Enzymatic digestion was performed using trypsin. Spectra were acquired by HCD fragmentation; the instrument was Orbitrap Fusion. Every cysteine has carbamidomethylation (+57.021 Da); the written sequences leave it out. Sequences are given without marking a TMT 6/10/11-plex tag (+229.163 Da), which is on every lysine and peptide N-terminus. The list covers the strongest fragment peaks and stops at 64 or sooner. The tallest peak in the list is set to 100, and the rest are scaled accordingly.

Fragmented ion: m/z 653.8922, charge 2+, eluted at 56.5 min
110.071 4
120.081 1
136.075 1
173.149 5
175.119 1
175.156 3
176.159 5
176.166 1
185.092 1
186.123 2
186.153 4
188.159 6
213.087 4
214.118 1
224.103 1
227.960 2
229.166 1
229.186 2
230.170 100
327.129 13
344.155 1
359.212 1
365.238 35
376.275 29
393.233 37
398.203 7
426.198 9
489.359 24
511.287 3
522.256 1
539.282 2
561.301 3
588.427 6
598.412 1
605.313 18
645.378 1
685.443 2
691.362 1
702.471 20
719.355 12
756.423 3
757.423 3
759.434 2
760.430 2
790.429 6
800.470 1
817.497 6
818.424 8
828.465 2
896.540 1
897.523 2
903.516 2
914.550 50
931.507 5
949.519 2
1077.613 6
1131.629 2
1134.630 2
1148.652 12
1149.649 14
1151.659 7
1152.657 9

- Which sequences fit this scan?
  * YPDNVLK, near certain, 99%

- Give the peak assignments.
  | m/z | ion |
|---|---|
| 230.170 | tag ion |
| 914.550 | y6 |
| 393.233 | b1 |
| 365.238 | a1 |
| 376.275 | y1 |
| 489.359 | y2 |
| 702.471 | y4 |
| 605.313 | b3 |
| 327.129 | internal PDN |
| 719.355 | b4 |
| 426.198 | internal PDNV |
| 818.424 | b5 |
| 817.497 | y5 |
| 790.429 | a5 |
| 588.427 | y3 |
| 931.507 | b6 |
| 213.087 | internal PD |
| 539.282 | internal PDNVL |
| 685.443 | y4-17 |
| 897.523 | y6-17 |
| 903.516 | a6 |
| 186.123 | internal NV-28 |
| 214.118 | internal NV |
| 136.075 | Imm-Y |
| 896.540 | y6-18 |
| 645.378 | precursor-17^2 |
| 691.362 | a4 |
| 800.470 | y5-17 |
| 185.092 | internal PD-28 |

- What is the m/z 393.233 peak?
  m/z 393.233, ion b1, the first residue (Y), charge 1+.

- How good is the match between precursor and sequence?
  We calculate m/z 653.8922, so the error is 0.0 ppm.